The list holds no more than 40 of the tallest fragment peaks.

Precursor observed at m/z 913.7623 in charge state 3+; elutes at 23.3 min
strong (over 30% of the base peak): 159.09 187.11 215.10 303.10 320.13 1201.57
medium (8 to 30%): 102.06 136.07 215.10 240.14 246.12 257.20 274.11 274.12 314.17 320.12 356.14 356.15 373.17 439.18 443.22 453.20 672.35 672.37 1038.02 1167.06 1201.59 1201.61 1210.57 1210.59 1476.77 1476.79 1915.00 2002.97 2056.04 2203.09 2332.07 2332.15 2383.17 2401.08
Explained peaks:
y2 320.13
b2 215.10
b3 314.17
b4 443.22
b6 672.35
b13 1476.77
b19(2+) 1038.02
b21(2+) 1167.06
b22(2+) 1210.57
b17-H2O 1915.00
b22-H2O(2+) 1201.57
a2 187.11
int. SW-CO 246.12
int. SW 274.11
int. PEE 356.15
int. ETAA 373.17
immonium Y 136.07
immonium W 159.09
Assignment: DVVEKTIQKYGTNPEETAAEESWD, 0.90
Molecular formula: C118H179N29O46
Calculated mass: 2738.2559 Da
Error: +3.3 ppm
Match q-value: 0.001
Protein: Leukocyte antigen CD37 (CD37, P11049)
Protein positions: 121-144
Order taken from the database: D1-V2, K5-T6, I7-N13, P14-A19, W23-D24

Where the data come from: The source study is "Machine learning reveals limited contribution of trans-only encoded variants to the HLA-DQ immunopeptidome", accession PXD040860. Derived from Homo sapiens. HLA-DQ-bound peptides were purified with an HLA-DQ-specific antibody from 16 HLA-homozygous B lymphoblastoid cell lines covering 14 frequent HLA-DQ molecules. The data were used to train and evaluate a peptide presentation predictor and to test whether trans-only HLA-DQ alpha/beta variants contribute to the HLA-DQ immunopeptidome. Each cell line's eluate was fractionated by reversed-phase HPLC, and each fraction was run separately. Sample details: run type: fraction series; strain: IHW09093; material: HLA-homozygous B lymphoblastoid cells; medium: RPMI with 15% fetal bovine serum and sodium pyruvate; extract: HLA-DQ-bound peptides (SPVL3 antibody affinity eluate); fraction: RP-HPLC fraction 22. Take into account that no protease digestion was applied to these peptides. What were the spectra measured on? TripleTOF 5600.